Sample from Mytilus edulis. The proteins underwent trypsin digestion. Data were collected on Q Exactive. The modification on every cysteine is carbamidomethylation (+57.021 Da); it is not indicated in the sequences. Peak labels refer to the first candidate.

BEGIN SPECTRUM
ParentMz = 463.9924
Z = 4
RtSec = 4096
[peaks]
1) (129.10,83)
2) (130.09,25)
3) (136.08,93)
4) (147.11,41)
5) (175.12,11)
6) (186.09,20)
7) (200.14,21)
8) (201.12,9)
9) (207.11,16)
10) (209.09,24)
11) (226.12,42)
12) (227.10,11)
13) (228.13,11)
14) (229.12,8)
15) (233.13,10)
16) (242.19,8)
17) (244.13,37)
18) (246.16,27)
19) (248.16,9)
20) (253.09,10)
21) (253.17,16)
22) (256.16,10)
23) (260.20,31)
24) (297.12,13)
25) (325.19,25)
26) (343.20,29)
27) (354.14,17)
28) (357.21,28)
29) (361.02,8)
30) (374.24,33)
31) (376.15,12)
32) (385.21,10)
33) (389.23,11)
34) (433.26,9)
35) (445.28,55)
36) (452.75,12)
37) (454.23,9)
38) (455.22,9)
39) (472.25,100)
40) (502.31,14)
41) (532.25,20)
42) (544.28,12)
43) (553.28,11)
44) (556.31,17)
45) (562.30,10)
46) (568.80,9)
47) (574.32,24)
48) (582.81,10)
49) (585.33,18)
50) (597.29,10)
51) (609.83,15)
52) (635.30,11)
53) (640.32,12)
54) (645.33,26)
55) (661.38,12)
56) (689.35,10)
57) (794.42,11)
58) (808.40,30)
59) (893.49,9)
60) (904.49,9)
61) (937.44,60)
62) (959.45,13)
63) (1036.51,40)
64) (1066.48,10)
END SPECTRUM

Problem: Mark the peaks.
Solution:
* 147.11 = y1+ +K
* 260.20 = y2+ +L
* 374.24 = y3+ +N
* 445.28 = y4+ +A
* 574.32 = y5+ +E
* 689.35 = y6+ +D
* 553.28 = y9++ +RPY
* 609.83 = y10++ +L
* 244.13 = b2+ +DK
* 343.20 = b3+ +V
* 635.30 = b5+ +EY
* 904.49 = b7+ +LR
* 452.75 = b7++
* 582.81 = b9++ +PY
* 640.32 = b10++ +D
* 129.10 = y1-H2O+
* 130.09 = y1-NH3+
* 242.19 = y2-H2O+
* 357.21 = y3-NH3+
* 556.31 = y5-H2O+
* 544.28 = y9-H2O++
* 226.12 = b2-H2O+
* 227.10 = b2-NH3+
* 325.19 = b3-H2O+
* 454.23 = b4-H2O+
* 186.09 = internal AN
* 200.14 = internal NL-CO
* 228.13 = internal NL
* 376.15 = internal PYD
* 433.26 = internal YLR
* 532.25 = internal RPYD
* 562.30 = internal EYLR
* 136.08 = Imm-Y

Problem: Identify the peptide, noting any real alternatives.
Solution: DKVEYLRPYDEANLK
Certainty: almost certain

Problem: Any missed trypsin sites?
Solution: 1, on the C-terminal side of K2.

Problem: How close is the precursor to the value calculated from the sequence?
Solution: Computed m/z 463.9914, giving +2.1 ppm error.

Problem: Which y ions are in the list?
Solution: y1, y2, y3, y4, y5, y6, y9 and y10.